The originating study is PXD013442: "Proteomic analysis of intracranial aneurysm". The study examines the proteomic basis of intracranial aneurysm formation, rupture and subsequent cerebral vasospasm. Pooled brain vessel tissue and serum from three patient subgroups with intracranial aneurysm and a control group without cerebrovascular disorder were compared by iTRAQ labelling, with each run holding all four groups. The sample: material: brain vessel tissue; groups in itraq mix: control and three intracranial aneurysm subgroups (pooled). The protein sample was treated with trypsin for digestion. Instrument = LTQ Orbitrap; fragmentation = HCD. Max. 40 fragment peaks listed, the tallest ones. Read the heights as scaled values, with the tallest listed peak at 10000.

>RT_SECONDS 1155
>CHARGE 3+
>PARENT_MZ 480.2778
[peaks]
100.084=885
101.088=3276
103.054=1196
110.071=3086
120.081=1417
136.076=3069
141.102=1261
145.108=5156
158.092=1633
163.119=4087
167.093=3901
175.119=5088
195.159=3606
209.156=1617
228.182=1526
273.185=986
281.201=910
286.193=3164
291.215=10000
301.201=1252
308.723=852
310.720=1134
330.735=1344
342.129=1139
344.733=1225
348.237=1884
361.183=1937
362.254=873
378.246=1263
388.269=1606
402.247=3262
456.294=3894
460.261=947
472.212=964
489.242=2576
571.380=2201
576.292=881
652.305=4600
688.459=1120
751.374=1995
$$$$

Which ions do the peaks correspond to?
y(1) 175.119, y(3) 361.183, y(4) 489.242, y(5) 652.305, y(6) 751.374, b(1)(2+) 209.156, b(4) 688.459, b(4)(2+) 344.733, y(1)-NH3 158.092, y(4)-NH3 472.212, b(3)-H2O 571.380, b(3)-H2O(2+) 286.193, immonium Y 136.076, whole tag 145.108

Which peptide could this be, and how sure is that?
#1 [iTRAQ4plex]-K[iTRAQ4plex]ATVVYQGER (near certain)

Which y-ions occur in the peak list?
y1, y3, y4, y5 and y6.